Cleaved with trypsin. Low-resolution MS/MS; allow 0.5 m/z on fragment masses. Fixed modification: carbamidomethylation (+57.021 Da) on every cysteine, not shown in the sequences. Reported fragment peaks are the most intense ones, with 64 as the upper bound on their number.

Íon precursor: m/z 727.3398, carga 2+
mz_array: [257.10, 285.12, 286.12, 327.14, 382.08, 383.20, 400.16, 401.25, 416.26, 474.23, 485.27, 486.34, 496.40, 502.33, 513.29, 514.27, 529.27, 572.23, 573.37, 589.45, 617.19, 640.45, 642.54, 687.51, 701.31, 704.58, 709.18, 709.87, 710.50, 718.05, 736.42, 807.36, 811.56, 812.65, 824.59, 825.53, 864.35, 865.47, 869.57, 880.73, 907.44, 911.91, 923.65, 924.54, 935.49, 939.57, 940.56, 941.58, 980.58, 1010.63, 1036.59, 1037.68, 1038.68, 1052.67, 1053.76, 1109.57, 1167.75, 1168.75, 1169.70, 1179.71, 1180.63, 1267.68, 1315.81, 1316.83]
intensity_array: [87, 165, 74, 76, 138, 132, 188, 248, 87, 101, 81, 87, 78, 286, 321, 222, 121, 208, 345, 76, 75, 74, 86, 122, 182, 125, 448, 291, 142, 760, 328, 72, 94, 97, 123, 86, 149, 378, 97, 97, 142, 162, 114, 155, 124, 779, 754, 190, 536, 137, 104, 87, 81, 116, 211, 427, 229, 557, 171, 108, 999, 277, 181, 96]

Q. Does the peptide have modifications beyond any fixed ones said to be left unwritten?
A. Yes, a heavy SILAC label on K12.

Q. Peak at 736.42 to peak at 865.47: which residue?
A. Observed 129.05, residue mass 129.04, matched to glutamate (E).

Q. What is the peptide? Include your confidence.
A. WSAEDEYATFVK(+8.01) (confidence 99%)

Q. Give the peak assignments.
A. y3 (401.25), y4 (502.33), y5 (573.37), y6 (736.42), y7 (865.47), y8 (980.58), y9 (1109.57), y10 (1180.63), y11 (1267.68), b4 (474.23), y4-NH3 (485.27), b3-H2O (327.14), precursor-H2O²⁺ (718.05)

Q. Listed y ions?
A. y3, y4, y5, y6, y7, y8, y9, y10 and y11.

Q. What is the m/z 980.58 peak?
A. The identity of the m/z 980.58 peak is y8: the last 8 residues (DEYATFVK), charge 1+.

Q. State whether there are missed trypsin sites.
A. None were missed.

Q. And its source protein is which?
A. Dynamin N-terminal domain-containing protein (NWMN_1351, A0A0H3KGG7), residues 716 to 727.